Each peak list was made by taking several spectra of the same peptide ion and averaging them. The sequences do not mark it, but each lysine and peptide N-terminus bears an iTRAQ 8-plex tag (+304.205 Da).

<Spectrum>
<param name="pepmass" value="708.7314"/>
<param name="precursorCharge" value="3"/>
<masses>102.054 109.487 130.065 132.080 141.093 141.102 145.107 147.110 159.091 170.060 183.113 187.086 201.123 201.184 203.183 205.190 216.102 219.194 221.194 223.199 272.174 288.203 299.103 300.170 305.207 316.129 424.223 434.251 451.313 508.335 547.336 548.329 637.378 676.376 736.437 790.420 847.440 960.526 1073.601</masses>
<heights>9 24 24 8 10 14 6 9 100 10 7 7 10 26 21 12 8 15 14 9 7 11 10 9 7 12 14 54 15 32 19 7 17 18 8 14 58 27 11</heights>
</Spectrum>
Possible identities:
1) EIENGILWEVEGK (0.99)
Calculated monoisotopic mass: 2123.1724 Da | Explained intensity: 60% | Taxon: Arabidopsis thaliana | Residues the ladder does not order: W8-E9
What each peak is: 102.054 -> imm E, 159.091 -> imm W, 272.174 -> int. LW-28, 300.170 -> int. LW, 305.207 -> whole tag, 316.129 -> int. WE, 434.251 -> b1, 451.313 -> y1, 508.335 -> y2, 547.336 -> b2, 637.378 -> y3, 676.376 -> b3, 736.437 -> y4, 790.420 -> b4, 847.440 -> b5, 960.526 -> b6, 1073.601 -> b7

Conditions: Biological source: Arabidopsis thaliana. Precursors were fragmented using HCD.